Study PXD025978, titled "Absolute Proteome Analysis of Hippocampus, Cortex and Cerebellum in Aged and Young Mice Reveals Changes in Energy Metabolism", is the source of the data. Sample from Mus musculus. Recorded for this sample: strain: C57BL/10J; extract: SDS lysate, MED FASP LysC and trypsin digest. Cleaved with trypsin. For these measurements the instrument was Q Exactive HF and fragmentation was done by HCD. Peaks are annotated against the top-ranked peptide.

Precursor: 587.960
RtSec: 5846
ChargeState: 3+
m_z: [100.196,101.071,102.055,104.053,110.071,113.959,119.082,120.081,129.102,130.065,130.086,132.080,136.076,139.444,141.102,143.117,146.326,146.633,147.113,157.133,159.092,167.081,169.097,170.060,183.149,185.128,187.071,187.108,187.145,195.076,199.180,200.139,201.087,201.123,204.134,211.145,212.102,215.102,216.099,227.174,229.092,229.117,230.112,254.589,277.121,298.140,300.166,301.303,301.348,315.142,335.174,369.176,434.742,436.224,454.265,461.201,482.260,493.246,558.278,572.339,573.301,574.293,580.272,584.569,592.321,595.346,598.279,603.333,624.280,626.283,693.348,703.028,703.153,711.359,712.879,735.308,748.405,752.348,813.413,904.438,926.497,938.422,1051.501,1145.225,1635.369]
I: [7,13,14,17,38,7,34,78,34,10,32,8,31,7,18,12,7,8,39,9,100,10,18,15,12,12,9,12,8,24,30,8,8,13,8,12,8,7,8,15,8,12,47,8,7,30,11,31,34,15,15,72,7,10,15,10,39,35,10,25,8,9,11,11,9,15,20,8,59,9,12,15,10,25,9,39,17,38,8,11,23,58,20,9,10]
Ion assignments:
ion	m/z
y1 +K	147.113
y3 +GM	335.174
y4 +T	436.224
y5 +G	493.246
y6 +M	624.280
y7 +Q	752.348
y8 +W	938.422
y9 +I	1051.501
b2 +TQ	230.112
b6	598.279
b7 +I	711.359
y1-H2O	129.102
y1-NH3	130.086
y7-NH3	735.308
y8-NH3^2+	461.201
y10-NH3^2+	574.293
b2-H2O	212.102
b6-H2O	580.272
b7-H2O	693.348
GTG internal	216.099
PAE internal	298.140
PAEA internal	369.176
PAEAI internal	482.260
PAEAII internal	595.346
imm. Q	101.071
imm. E	102.055
imm. M	104.053
imm. W	159.092
Ranking:
#1 TQPAEAIIWQMGTGMK (confidence 99%)
Formula: C77H124N20O23S2 | Explained intensity: 50% | Bond coverage: 10 of 15 | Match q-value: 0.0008 | Source protein: Kinase suppressor of Ras 2 (Ksr2, Q3UVC0) | Order not shown by the fragments: T1-Q2, P3-A6, G14-M15